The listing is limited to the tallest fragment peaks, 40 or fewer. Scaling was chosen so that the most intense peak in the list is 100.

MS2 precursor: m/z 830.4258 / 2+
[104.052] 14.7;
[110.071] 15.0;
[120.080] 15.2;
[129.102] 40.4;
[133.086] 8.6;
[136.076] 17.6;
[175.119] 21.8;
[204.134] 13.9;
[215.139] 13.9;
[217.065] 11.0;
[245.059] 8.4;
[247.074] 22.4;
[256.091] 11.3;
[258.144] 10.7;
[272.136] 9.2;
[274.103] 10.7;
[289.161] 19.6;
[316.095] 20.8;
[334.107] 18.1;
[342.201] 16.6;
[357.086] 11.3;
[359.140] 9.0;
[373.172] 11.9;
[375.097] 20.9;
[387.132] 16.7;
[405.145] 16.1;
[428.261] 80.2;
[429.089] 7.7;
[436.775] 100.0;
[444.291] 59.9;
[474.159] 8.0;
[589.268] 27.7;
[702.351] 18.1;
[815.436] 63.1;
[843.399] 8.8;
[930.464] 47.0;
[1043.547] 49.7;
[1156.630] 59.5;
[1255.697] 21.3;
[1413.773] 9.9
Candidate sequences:
#1 MDSAVLLDLLGNENR	99%
Modifications: none; Formula: C69H118N20O25S; Theoretical neutral mass: 1658.8298 Da; Mass error: +4.4 ppm; Explained intensity: 53%; Bond coverage: 11 of 14; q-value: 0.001; Organism: Haloferax volcanii; Order not shown by the fragments: M1-D2, G11-E13
Peak labels:
mz,ion
175.119,y1
289.161,y2
589.268,y5
702.351,y6
815.436,y7
930.464,y8
1043.547,y9
1156.630,y10
1255.697,y11
1413.773,y13
247.074,b2
334.107,b3
405.145,b4
272.136,y2-NH3
316.095,b3-H2O
387.132,b4-H2O
256.091,int DSA-H2O
258.144,int SAV
274.103,int DSA
342.201,int LLD
373.172,int DSAV
104.052,Imm-M

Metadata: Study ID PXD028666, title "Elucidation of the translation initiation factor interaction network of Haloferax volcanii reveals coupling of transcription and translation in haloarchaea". The specimen is from Haloferax volcanii. Sample conditions: material: cytoplasmic extract, nickel affinity eluate; extract: His6-tag co-affinity isolation, tryptic digest. Proteolysis was carried out with trypsin. Fragmentation was carried out by HCD, with LTQ Orbitrap Velos as the instrument.